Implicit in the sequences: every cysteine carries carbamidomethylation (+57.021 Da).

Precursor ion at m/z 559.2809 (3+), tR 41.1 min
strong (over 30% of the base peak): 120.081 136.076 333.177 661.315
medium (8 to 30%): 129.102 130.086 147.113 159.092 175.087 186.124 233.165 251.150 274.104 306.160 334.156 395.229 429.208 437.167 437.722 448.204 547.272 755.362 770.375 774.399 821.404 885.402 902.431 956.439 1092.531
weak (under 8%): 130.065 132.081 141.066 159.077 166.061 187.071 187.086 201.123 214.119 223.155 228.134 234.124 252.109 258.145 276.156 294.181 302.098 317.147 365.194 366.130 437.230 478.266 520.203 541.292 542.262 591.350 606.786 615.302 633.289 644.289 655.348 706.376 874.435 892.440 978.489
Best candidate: FWLHNGFINVDGEK
Match confidence: 0.99
Mods: none
Chemical formula: C79H110N20O21
Theoretical neutral mass: 1674.8154 Da
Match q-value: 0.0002
Protein: Cysteine--tRNA ligase (cysS, A3DH43)
Precursor neutral mass: 1674.821 Da
Order not shown by the fragments: F1-W2
Assignments: immonium F 120.08, y1-H2O 129.10, y1-NH3 130.09, y1 147.11, int(GE-CO) 159.08, immonium W 159.09, int(NV-CO) 186.12, int(GE) 187.07, int(NV) 214.12, int(LH-CO) 223.16, int(IN) 228.13, int(LH) 251.15, int(HN) 252.11, y2-H2O 258.15, y2 276.16, int(DGE) 302.10, a2 306.16, y3 333.18, b2 334.16, int(LHN) 365.19, int(WLH) 437.23, y4 448.20, y5 547.27, y11-NH3^2+ 606.79, y11^2+ 615.30, y6-NH3 644.29, y6 661.32, b6 755.36, y7 774.40, a7 874.44, b7-NH3 885.40, b7 902.43, y9 978.49, y10 1092.53
Looks chimeric with: YSDALTAADDLM[Oxidation]TFK (3+), giving y2 294.18, b3 366.13, y3 395.23, b4 437.17, y4 542.26, y5 655.35, y6 770.38, y8 956.44

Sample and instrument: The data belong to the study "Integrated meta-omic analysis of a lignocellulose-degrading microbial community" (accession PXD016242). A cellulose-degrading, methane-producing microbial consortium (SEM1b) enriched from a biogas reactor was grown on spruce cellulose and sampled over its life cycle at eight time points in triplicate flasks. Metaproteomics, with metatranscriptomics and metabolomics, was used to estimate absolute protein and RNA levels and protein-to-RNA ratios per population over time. Sample conditions: organism: SEM1b microbial consortium (Ruminiclostridium thermocellum, Coprothermobacter proteolyticus, Methanothermobacter thermautotrophicus and others); material: cells from culture; medium: spruce cellulose medium; time: 23 h. Protein digestion was performed with trypsin. Acquisition: HCD on Q Exactive.